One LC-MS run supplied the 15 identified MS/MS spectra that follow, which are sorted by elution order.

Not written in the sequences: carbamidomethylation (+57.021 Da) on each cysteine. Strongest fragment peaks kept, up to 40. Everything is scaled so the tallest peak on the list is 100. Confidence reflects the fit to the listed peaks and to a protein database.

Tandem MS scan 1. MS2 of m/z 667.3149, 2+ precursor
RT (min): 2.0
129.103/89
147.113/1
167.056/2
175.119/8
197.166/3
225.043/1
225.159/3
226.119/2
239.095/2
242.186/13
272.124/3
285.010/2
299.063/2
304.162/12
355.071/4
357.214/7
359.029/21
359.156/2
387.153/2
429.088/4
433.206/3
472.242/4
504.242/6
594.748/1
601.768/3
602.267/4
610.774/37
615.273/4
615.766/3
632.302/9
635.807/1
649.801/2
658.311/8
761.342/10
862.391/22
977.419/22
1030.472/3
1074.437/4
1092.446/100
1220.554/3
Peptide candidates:
* LKDDTEQAEER - 0.99
Modifications: none
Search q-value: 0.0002
Explained peaks:
129.103/89 = ?
147.113/1 = ?
167.056/2 = ?
175.119/8 = y1
197.166/3 = ?
225.043/1 = ?
225.159/3 = b2-NH3
226.119/2 = ?
239.095/2 = ?
242.186/13 = b2
272.124/3 = ?
285.010/2 = ?
299.063/2 = ?
304.162/12 = y2
355.071/4 = ?
357.214/7 = b3
359.029/21 = ?
359.156/2 = int. KDD
387.153/2 = ?
429.088/4 = ?
433.206/3 = y3
472.242/4 = b4
504.242/6 = y4
594.748/1 = ?
601.768/3 = y10-H2O²⁺
602.267/4 = y10-NH3²⁺
610.774/37 = y10²⁺
615.273/4 = y5-NH3
615.766/3 = ?
632.302/9 = y5
635.807/1 = ?
649.801/2 = ?
658.311/8 = p-H2O²⁺
761.342/10 = y6
862.391/22 = y7
977.419/22 = y8
1030.472/3 = b9
1074.437/4 = y9-H2O
1092.446/100 = y9
1220.554/3 = ?

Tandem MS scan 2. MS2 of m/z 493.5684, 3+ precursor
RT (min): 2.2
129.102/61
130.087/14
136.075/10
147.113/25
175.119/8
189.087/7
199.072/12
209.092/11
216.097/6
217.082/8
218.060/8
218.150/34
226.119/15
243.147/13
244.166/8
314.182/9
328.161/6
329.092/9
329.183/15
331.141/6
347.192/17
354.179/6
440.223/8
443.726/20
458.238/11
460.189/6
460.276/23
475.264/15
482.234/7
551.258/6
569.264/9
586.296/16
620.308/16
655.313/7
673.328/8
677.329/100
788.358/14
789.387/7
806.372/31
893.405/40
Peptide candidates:
* NKAGSQSEGCLEAK - 0.99
Modifications: only the fixed ones
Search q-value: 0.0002
Explained peaks:
129.102/61 = y1-H2O
130.087/14 = y1-NH3
136.075/10 = ?
147.113/25 = y1
175.119/8 = ?
189.087/7 = int. SE-CO
199.072/12 = int. SE-H2O
209.092/11 = ?
216.097/6 = int. SQ
217.082/8 = int. SE
218.060/8 = int. GC
218.150/34 = y2
226.119/15 = b2-NH3
243.147/13 = b2
244.166/8 = ?
314.182/9 = b3
328.161/6 = b7-H2O²⁺
329.092/9 = ?
329.183/15 = y3-H2O
331.141/6 = ?
347.192/17 = y3
354.179/6 = b4-NH3
440.223/8 = b5-H2O
443.726/20 = ?
458.238/11 = b5
460.189/6 = int. EGCL
460.276/23 = y4
475.264/15 = ?
482.234/7 = ?
551.258/6 = ?
569.264/9 = b6-NH3
586.296/16 = b6
620.308/16 = y5
655.313/7 = b7-H2O
673.328/8 = b7
677.329/100 = y6
788.358/14 = y7-H2O
789.387/7 = ?
806.372/31 = y7
893.405/40 = y8

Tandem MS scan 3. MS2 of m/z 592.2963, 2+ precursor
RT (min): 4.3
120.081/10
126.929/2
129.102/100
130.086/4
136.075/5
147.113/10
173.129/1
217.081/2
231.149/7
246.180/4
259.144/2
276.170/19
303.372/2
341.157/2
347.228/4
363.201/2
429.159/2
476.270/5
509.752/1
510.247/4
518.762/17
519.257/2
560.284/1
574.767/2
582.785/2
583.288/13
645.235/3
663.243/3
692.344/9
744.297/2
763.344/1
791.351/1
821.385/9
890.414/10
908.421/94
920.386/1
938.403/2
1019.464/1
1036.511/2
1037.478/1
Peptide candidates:
* FKSETDETVK - 0.99
Modifications: none
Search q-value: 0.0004
Explained peaks:
120.081/10 = F immonium
126.929/2 = ?
129.102/100 = y1-H2O
130.086/4 = y1-NH3
136.075/5 = ?
147.113/10 = y1
173.129/1 = ?
217.081/2 = int. SE
231.149/7 = ?
246.180/4 = y2
259.144/2 = b2-NH3
276.170/19 = b2
303.372/2 = ?
341.157/2 = ?
347.228/4 = y3
363.201/2 = b3
429.159/2 = ?
476.270/5 = y4
509.752/1 = y9-H2O²⁺
510.247/4 = ?
518.762/17 = y9²⁺
519.257/2 = ?
560.284/1 = ?
574.767/2 = ?
582.785/2 = ?
583.288/13 = p-H2O²⁺
645.235/3 = ?
663.243/3 = ?
692.344/9 = y6
744.297/2 = ?
763.344/1 = ?
791.351/1 = ?
821.385/9 = y7
890.414/10 = y8-H2O
908.421/94 = y8
920.386/1 = ?
938.403/2 = b8
1019.464/1 = b9-H2O
1036.511/2 = y9
1037.478/1 = b9

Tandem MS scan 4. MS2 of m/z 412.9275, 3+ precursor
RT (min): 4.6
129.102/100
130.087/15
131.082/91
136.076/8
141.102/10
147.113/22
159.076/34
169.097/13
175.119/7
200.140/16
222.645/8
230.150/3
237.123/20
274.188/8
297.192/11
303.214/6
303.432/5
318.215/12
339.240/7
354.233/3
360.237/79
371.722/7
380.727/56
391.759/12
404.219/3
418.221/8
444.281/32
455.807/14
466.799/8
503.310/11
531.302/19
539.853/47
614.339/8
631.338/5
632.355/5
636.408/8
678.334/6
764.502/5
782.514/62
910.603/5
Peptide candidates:
* SAPAKPLKPTVK - 0.90
Modifications: none
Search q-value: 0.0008
Explained peaks:
129.102/100 = y1-H2O
130.087/15 = y1-NH3
131.082/91 = a2
136.076/8 = ?
141.102/10 = int. AP-CO
147.113/22 = y1
159.076/34 = b2
169.097/13 = int. AP
175.119/7 = ?
200.140/16 = int. AK
222.645/8 = y4²⁺
230.150/3 = ?
237.123/20 = ?
274.188/8 = ?
297.192/11 = int. PAK
303.214/6 = ?
303.432/5 = ?
318.215/12 = ?
339.240/7 = int. KPL
354.233/3 = ?
360.237/79 = y10³⁺
371.722/7 = ?
380.727/56 = ?
391.759/12 = y7²⁺
404.219/3 = ?
418.221/8 = ?
444.281/32 = y4
455.807/14 = y8²⁺
466.799/8 = ?
503.310/11 = ?
531.302/19 = ?
539.853/47 = y10²⁺
614.339/8 = ?
631.338/5 = ?
632.355/5 = ?
636.408/8 = int. PLKPTV
678.334/6 = ?
764.502/5 = y7-H2O
782.514/62 = y7
910.603/5 = y8

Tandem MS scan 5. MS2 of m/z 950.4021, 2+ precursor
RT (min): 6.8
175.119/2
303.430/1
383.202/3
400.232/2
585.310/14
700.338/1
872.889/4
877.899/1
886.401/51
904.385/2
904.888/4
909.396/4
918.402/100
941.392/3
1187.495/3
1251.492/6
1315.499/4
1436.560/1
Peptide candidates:
* M[+15.9949]SQFM[+15.9949]REEEDGQPQR - 0.90
Modifications: oxidation on M1 and oxidation on M5
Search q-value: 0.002
Explained peaks:
175.119/2 = y1
303.430/1 = ?
383.202/3 = y3-NH3
400.232/2 = y3
585.310/14 = y5
700.338/1 = y6
872.889/4 = ?
877.899/1 = ?
886.401/51 = ?
904.385/2 = ?
904.888/4 = ?
909.396/4 = ?
918.402/100 = p-CH4SO²⁺
941.392/3 = p-H2O²⁺
1187.495/3 = ?
1251.492/6 = b10-CH4SO
1315.499/4 = b10
1436.560/1 = ?

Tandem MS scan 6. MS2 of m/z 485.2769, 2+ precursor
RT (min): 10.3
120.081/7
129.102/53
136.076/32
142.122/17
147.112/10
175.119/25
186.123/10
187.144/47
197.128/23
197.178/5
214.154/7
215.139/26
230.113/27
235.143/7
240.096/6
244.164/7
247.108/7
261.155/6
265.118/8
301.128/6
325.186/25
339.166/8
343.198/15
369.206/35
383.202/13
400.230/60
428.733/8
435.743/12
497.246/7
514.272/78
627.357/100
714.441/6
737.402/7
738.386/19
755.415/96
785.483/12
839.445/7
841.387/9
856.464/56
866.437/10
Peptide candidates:
* ITQINPQR - 0.99
Modifications: none
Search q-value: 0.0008
Explained peaks:
120.081/7 = ?
129.102/53 = ?
136.076/32 = ?
142.122/17 = ?
147.112/10 = ?
175.119/25 = y1
186.123/10 = ?
187.144/47 = a2
197.128/23 = b2-H2O
197.178/5 = ?
214.154/7 = ?
215.139/26 = b2
230.113/27 = int. TQ
235.143/7 = ?
240.096/6 = ?
244.164/7 = ?
247.108/7 = ?
261.155/6 = ?
265.118/8 = ?
301.128/6 = ?
325.186/25 = b3-H2O
339.166/8 = ?
343.198/15 = b3
369.206/35 = ?
383.202/13 = y3-NH3
400.230/60 = y3
428.733/8 = y7²⁺
435.743/12 = ?
497.246/7 = y4-NH3
514.272/78 = y4
627.357/100 = y5
714.441/6 = ?
737.402/7 = ?
738.386/19 = y6-NH3
755.415/96 = y6
785.483/12 = ?
839.445/7 = ?
841.387/9 = ?
856.464/56 = y7
866.437/10 = ?

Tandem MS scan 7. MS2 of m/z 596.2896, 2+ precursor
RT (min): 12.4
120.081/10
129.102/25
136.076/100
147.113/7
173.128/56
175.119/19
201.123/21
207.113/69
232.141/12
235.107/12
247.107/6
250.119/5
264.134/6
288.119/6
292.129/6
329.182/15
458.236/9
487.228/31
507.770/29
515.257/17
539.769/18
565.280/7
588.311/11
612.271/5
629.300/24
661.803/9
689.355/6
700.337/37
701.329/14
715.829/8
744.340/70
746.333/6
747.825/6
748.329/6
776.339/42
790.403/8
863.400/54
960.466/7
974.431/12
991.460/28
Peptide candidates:
* SIQYANGPEGR - 0.99
Modifications: none
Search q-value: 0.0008
Explained peaks:
120.081/10 = ?
129.102/25 = ?
136.076/100 = Y immonium
147.113/7 = ?
173.128/56 = a2
175.119/19 = y1
201.123/21 = b2
207.113/69 = int. YA-CO
232.141/12 = y2
235.107/12 = int. YA
247.107/6 = ?
250.119/5 = ?
264.134/6 = int. QY-CO
288.119/6 = ?
292.129/6 = int. QY
329.182/15 = b3
458.236/9 = y4
487.228/31 = y9-H2O²⁺
507.770/29 = ?
515.257/17 = y5
539.769/18 = ?
565.280/7 = ?
588.311/11 = ?
612.271/5 = y6-NH3
629.300/24 = y6
661.803/9 = ?
689.355/6 = ?
700.337/37 = y7
701.329/14 = ?
715.829/8 = ?
744.340/70 = ?
746.333/6 = ?
747.825/6 = ?
748.329/6 = ?
776.339/42 = ?
790.403/8 = ?
863.400/54 = y8
960.466/7 = ?
974.431/12 = y9-NH3
991.460/28 = y9

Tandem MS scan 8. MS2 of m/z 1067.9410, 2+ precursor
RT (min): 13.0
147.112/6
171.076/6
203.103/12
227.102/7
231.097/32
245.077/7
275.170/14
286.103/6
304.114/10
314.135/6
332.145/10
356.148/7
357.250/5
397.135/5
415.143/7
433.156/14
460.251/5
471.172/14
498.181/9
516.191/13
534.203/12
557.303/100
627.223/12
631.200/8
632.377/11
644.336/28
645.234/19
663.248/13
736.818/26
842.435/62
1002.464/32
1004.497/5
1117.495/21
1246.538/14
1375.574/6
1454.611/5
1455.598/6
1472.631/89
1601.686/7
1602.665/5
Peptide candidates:
* TETSDEPEEDCPTSPGQGAK - 0.99
Modifications: only the fixed ones
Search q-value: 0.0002
Explained peaks:
147.112/6 = y1
171.076/6 = ?
203.103/12 = a2
227.102/7 = int. EP
231.097/32 = b2
245.077/7 = int. DE
275.170/14 = y3
286.103/6 = int. TSD-H2O
304.114/10 = int. TSD
314.135/6 = b3-H2O
332.145/10 = b3
356.148/7 = ?
357.250/5 = ?
397.135/5 = ?
415.143/7 = ?
433.156/14 = int. ETSD
460.251/5 = y5
471.172/14 = int. DEPE
498.181/9 = ?
516.191/13 = b5-H2O
534.203/12 = b5
557.303/100 = y6
627.223/12 = ?
631.200/8 = int. PEEDC
632.377/11 = ?
644.336/28 = y7
645.234/19 = b6-H2O
663.248/13 = b6
736.818/26 = y14²⁺
842.435/62 = y9
1002.464/32 = y10
1004.497/5 = ?
1117.495/21 = y11
1246.538/14 = y12
1375.574/6 = y13
1454.611/5 = y14-H2O
1455.598/6 = y14-NH3
1472.631/89 = y14
1601.686/7 = y15
1602.665/5 = ?

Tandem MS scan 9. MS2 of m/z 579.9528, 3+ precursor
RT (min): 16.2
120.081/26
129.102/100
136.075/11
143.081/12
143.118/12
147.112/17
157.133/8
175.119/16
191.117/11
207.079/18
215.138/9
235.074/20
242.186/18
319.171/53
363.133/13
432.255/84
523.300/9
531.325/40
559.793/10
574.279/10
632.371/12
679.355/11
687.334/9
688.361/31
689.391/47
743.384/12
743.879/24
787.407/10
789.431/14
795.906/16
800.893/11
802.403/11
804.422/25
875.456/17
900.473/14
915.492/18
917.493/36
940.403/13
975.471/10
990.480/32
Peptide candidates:
* M[+15.9949]SQGSLKDADGTVIGSR - 0.99
Modifications: oxidation on M1
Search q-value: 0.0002
Explained peaks:
120.081/26 = ?
129.102/100 = ?
136.075/11 = ?
143.081/12 = ?
143.118/12 = ?
147.112/17 = ?
157.133/8 = ?
175.119/16 = y1
191.117/11 = ?
207.079/18 = a2
215.138/9 = ?
235.074/20 = b2
242.186/18 = int. LK
319.171/53 = y3
363.133/13 = b3
432.255/84 = y4
523.300/9 = ?
531.325/40 = y5
559.793/10 = y11²⁺
574.279/10 = p-NH3³⁺
632.371/12 = y6
679.355/11 = y14-H2O²⁺
687.334/9 = ?
688.361/31 = y14²⁺
689.391/47 = y7
743.384/12 = y15-H2O²⁺
743.879/24 = y15-NH3²⁺
787.407/10 = ?
789.431/14 = ?
795.906/16 = y16²⁺
800.893/11 = ?
802.403/11 = ?
804.422/25 = y8
875.456/17 = y9
900.473/14 = ?
915.492/18 = ?
917.493/36 = ?
940.403/13 = ?
975.471/10 = ?
990.480/32 = y10

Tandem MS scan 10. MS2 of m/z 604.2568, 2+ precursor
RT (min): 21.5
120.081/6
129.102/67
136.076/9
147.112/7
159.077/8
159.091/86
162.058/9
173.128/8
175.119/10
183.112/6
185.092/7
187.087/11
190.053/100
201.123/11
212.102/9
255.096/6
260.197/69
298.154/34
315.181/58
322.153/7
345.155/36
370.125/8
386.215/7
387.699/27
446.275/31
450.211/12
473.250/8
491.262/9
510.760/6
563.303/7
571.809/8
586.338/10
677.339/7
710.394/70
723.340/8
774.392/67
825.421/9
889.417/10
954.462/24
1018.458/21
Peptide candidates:
* [+42.0106]-M[+15.9949]EDPNLQM[+15.9949]R - 0.99
Modifications: acetylation on the N-terminus, oxidation on M1 and oxidation on M8
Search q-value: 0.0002
Explained peaks:
120.081/6 = ?
129.102/67 = ?
136.076/9 = ?
147.112/7 = ?
159.077/8 = ?
159.091/86 = ?
162.058/9 = a1
173.128/8 = ?
175.119/10 = y1
183.112/6 = ?
185.092/7 = ?
187.087/11 = ?
190.053/100 = b1
201.123/11 = ?
212.102/9 = ?
255.096/6 = b2-CH4SO
260.197/69 = ?
298.154/34 = ?
315.181/58 = ?
322.153/7 = y2
345.155/36 = ?
370.125/8 = b3-CH4SO
386.215/7 = y3-CH4SO
387.699/27 = y6²⁺
446.275/31 = ?
450.211/12 = y3
473.250/8 = ?
491.262/9 = ?
510.760/6 = ?
563.303/7 = ?
571.809/8 = ?
586.338/10 = ?
677.339/7 = y5
710.394/70 = y6-CH4SO
723.340/8 = ?
774.392/67 = y6
825.421/9 = y7-CH4SO
889.417/10 = y7
954.462/24 = y8-CH4SO
1018.458/21 = y8

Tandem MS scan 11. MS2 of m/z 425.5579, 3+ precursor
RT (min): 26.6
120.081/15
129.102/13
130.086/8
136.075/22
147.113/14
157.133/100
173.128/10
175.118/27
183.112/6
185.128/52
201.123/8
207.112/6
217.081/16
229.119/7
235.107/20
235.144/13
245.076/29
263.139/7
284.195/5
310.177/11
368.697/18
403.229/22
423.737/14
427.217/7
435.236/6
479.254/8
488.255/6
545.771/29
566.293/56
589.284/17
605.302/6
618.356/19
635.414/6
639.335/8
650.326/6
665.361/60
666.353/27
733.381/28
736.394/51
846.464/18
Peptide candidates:
* ALDEIDSIRDK - 0.99
Modifications: none
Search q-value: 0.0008
Explained peaks:
120.081/15 = ?
129.102/13 = y1-H2O
130.086/8 = y1-NH3
136.075/22 = ?
147.113/14 = y1
157.133/100 = a2
173.128/10 = ?
175.118/27 = ?
183.112/6 = ?
185.128/52 = b2
201.123/8 = ?
207.112/6 = ?
217.081/16 = ?
229.119/7 = ?
235.107/20 = ?
235.144/13 = ?
245.076/29 = ?
263.139/7 = ?
284.195/5 = ?
310.177/11 = ?
368.697/18 = ?
403.229/22 = ?
423.737/14 = y7²⁺
427.217/7 = ?
435.236/6 = ?
479.254/8 = y8-H2O²⁺
488.255/6 = y8²⁺
545.771/29 = y9²⁺
566.293/56 = ?
589.284/17 = ?
605.302/6 = ?
618.356/19 = y5
635.414/6 = ?
639.335/8 = ?
650.326/6 = ?
665.361/60 = ?
666.353/27 = ?
733.381/28 = y6
736.394/51 = ?
846.464/18 = y7

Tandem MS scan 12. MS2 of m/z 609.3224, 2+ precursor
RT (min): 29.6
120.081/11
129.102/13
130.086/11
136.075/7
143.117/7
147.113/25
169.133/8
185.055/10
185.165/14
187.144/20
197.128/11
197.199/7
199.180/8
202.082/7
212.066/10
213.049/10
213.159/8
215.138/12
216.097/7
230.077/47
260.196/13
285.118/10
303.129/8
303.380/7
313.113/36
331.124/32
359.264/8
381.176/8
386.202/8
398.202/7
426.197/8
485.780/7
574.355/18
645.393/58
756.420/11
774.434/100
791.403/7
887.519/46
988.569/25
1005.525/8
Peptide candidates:
* DNTLEASQVIK - 0.99
Modifications: none
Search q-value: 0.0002
Explained peaks:
120.081/11 = ?
129.102/13 = y1-H2O
130.086/11 = y1-NH3
136.075/7 = ?
143.117/7 = ?
147.113/25 = y1
169.133/8 = ?
185.055/10 = ?
185.165/14 = int. VI-CO
187.144/20 = int. TL-CO
197.128/11 = int. TL-H2O
197.199/7 = ?
199.180/8 = ?
202.082/7 = a2
212.066/10 = b2-H2O
213.049/10 = b2-NH3
213.159/8 = int. VI
215.138/12 = int. TL
216.097/7 = int. NT
230.077/47 = b2
260.196/13 = y2
285.118/10 = ?
303.129/8 = a3
303.380/7 = ?
313.113/36 = b3-H2O
331.124/32 = b3
359.264/8 = y3
381.176/8 = ?
386.202/8 = int. ASQV
398.202/7 = ?
426.197/8 = b4-H2O
485.780/7 = y9-H2O²⁺
574.355/18 = y5
645.393/58 = y6
756.420/11 = y7-H2O
774.434/100 = y7
791.403/7 = ?
887.519/46 = y8
988.569/25 = y9
1005.525/8 = ?

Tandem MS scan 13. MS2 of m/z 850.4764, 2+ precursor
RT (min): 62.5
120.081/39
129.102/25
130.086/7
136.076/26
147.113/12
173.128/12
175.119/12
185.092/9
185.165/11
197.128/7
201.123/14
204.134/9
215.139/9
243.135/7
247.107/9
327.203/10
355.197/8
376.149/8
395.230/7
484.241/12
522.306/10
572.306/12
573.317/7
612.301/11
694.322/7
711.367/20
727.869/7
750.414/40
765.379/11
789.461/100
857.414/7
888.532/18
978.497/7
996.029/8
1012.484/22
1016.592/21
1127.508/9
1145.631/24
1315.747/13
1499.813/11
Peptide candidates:
* VTPSGLEQVPGIFISR - 0.99
Modifications: none
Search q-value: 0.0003
Explained peaks:
120.081/39 = F immonium
129.102/25 = ?
130.086/7 = ?
136.076/26 = ?
147.113/12 = ?
173.128/12 = a2
175.119/12 = y1
185.092/9 = int. PS
185.165/11 = ?
197.128/7 = int. VP
201.123/14 = b2
204.134/9 = ?
215.139/9 = int. LE-CO
243.135/7 = int. LE
247.107/9 = ?
327.203/10 = ?
355.197/8 = int. PSGL
376.149/8 = ?
395.230/7 = ?
484.241/12 = int. PSGLE
522.306/10 = y4
572.306/12 = ?
573.317/7 = y10²⁺
612.301/11 = int. PSGLEQ
694.322/7 = ?
711.367/20 = ?
727.869/7 = ?
750.414/40 = y14²⁺
765.379/11 = ?
789.461/100 = y7
857.414/7 = ?
888.532/18 = y8
978.497/7 = ?
996.029/8 = ?
1012.484/22 = ?
1016.592/21 = y9
1127.508/9 = ?
1145.631/24 = y10
1315.747/13 = y12
1499.813/11 = y14

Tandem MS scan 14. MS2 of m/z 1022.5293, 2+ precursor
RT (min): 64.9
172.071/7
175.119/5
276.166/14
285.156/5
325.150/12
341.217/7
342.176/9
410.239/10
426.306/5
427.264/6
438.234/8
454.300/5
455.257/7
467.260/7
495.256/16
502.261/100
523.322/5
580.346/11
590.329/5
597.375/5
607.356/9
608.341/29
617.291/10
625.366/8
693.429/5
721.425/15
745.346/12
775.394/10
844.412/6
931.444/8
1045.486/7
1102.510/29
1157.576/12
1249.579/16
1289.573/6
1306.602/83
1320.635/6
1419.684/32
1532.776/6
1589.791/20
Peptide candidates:
* GNLGLGLIGFGNSVQDPETR - 0.98
Modifications: none
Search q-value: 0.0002
Explained peaks:
172.071/7 = b2
175.119/5 = y1
276.166/14 = y2
285.156/5 = b3
325.150/12 = b4-NH3
341.217/7 = int. LGLG
342.176/9 = b4
410.239/10 = ?
426.306/5 = ?
427.264/6 = a5
438.234/8 = b5-NH3
454.300/5 = ?
455.257/7 = b5
467.260/7 = ?
495.256/16 = b6-NH3
502.261/100 = y4
523.322/5 = ?
580.346/11 = ?
590.329/5 = ?
597.375/5 = a7
607.356/9 = b7-H2O
608.341/29 = b7-NH3
617.291/10 = y5
625.366/8 = b7
693.429/5 = ?
721.425/15 = b8-NH3
745.346/12 = y6
775.394/10 = ?
844.412/6 = y7
931.444/8 = y8
1045.486/7 = y9
1102.510/29 = y10
1157.576/12 = ?
1249.579/16 = y11
1289.573/6 = y12-NH3
1306.602/83 = y12
1320.635/6 = ?
1419.684/32 = y13
1532.776/6 = y14
1589.791/20 = y15

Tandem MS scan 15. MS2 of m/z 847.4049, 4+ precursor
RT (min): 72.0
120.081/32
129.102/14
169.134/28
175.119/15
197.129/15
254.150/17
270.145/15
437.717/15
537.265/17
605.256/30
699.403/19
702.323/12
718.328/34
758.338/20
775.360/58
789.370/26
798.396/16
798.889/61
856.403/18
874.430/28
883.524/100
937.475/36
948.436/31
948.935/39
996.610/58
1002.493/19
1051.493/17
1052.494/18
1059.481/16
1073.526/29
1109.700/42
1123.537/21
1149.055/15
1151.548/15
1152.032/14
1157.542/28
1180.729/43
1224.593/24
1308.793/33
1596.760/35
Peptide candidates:
* AFENELSVQAPVGFWDPAGFTADGSVEDFKR - 0.90
Modifications: none
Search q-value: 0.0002
Explained peaks:
120.081/32 = F immonium
129.102/14 = ?
169.134/28 = ?
175.119/15 = y1
197.129/15 = ?
254.150/17 = int. PVG
270.145/15 = ?
437.717/15 = ?
537.265/17 = ?
605.256/30 = ?
699.403/19 = ?
702.323/12 = int. PVGFWD
718.328/34 = ?
758.338/20 = ?
775.360/58 = ?
789.370/26 = ?
798.396/16 = ?
798.889/61 = y15²⁺
856.403/18 = y16²⁺
874.430/28 = ?
883.524/100 = ?
937.475/36 = y8
948.436/31 = ?
948.935/39 = ?
996.610/58 = ?
1002.493/19 = ?
1051.493/17 = y19²⁺
1052.494/18 = y9
1059.481/16 = ?
1073.526/29 = ?
1109.700/42 = ?
1123.537/21 = y10
1149.055/15 = ?
1151.548/15 = ?
1152.032/14 = ?
1157.542/28 = ?
1180.729/43 = ?
1224.593/24 = y11
1308.793/33 = ?
1596.760/35 = y15

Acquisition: Digestion protease: trypsin. Frag. method: HCD.